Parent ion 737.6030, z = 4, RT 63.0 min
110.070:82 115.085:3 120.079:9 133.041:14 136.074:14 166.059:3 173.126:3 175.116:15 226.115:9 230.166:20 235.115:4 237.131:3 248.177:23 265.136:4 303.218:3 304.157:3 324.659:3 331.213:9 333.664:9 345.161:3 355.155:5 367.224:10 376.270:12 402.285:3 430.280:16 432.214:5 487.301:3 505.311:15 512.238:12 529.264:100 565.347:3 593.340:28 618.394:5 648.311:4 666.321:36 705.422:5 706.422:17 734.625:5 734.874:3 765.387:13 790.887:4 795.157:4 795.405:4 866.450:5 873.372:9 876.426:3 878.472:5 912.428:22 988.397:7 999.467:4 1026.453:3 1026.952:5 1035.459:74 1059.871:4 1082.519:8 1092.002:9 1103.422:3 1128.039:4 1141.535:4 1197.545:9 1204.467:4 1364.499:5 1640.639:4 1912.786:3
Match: [+229.1629]-TVYLC[+57.0215]TDDNLRGADMDIVHPQER
Reliability: almost certain, 99%
Mods: a TMT 6/10/11-plex tag on the N-terminus and carbamidomethylation on C5
Precursor mass error: -11.5 ppm
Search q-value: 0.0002
Measured neutral mass: 2946.383 Da
Stretches of unproven order: T6-D7, N9-R11, G12-D14, M15-D16
Marked peaks: 175.116: y1, 304.157: y2, 432.214: y3, 529.264: y4, 265.136: y4^2, 666.321: y5, 333.664: y5^2, 765.387: y6, 878.472: y7, 331.213: b1, 430.280: b2, 593.340: b3, 706.422: b4, 866.450: b5, 1082.519: b7, 1197.545: b8, 790.887: b11^2, 912.428: b14^2, 1035.459: b16^2, 1092.002: b17^2, 1141.535: b18^2, 512.238: y4-NH3, 648.311: y5-H2O, 324.659: y5-H2O^2, 1026.453: b16-H2O^2, 1026.952: b16-NH3^2, 303.218: a1, 402.285: a2, 565.347: a3, 226.115: int PQ, 235.115: int HP, 237.131: int VH, 355.155: int PQE, 110.070: immonium H, 133.041: immonium C(cam), 136.074: immonium Y, 230.166: whole tag

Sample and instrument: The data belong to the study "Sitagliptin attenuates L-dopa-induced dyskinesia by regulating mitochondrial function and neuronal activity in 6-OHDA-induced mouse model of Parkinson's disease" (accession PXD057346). The material is from Mus musculus. Recorded for this sample: run type: fraction series; material: striatum; mixed conditions: vehicle + L-dopa and sitagliptin + L-dopa; fraction: fraction 11. enzyme=trypsin. Fragmentation by HCD; spectra measured on Orbitrap Exploris 240.